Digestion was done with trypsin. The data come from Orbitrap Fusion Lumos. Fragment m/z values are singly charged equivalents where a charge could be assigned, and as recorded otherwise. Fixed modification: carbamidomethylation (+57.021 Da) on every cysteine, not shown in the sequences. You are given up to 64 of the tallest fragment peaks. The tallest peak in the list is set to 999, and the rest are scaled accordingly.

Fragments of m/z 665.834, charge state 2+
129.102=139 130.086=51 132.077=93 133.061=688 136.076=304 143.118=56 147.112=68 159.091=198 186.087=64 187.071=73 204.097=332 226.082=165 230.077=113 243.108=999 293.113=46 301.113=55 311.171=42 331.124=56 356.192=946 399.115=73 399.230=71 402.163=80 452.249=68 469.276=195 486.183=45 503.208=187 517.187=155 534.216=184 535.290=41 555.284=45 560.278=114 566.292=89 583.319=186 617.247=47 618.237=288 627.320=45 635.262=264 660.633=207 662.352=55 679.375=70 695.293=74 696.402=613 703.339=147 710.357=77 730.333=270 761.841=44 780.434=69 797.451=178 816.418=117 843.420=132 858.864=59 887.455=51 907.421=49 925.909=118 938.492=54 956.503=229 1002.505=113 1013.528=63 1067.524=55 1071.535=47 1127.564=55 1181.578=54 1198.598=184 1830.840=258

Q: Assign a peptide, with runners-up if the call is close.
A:
1) NQILNLTTDNAN | very high, 99%

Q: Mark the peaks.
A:
y1	133.061
y2	204.097
y5	534.216
y6	635.262
b2	243.108
b3	356.192
b4	469.276
b5	583.319
b6	696.402
b7	797.451
b9	1013.528
b10	1127.564
b11	1198.598
y2-H2O	186.087
y2-NH3	187.071
y3-NH3	301.113
y5-NH3	517.187
y6-H2O	617.247
y6-NH3	618.237
y7-H2O	730.333
y10-NH3	1071.535
b2-NH3	226.082
b4-NH3	452.249
b5-NH3	566.292
b6-NH3	679.375
b11-NH3	1181.578
int DN	230.077
int TDN	331.124
int TDNA	402.163

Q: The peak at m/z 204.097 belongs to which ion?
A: That peak, m/z 204.097, is y2: the last 2 residues (AN), charge 1+.

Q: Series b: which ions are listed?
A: b2, b3, b4, b5, b6, b7, b9, b10 and b11.

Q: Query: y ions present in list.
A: y1, y2, y5 and y6.

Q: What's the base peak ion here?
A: m/z 243.108 is b2: the first 2 residues (NQ), charge 1+.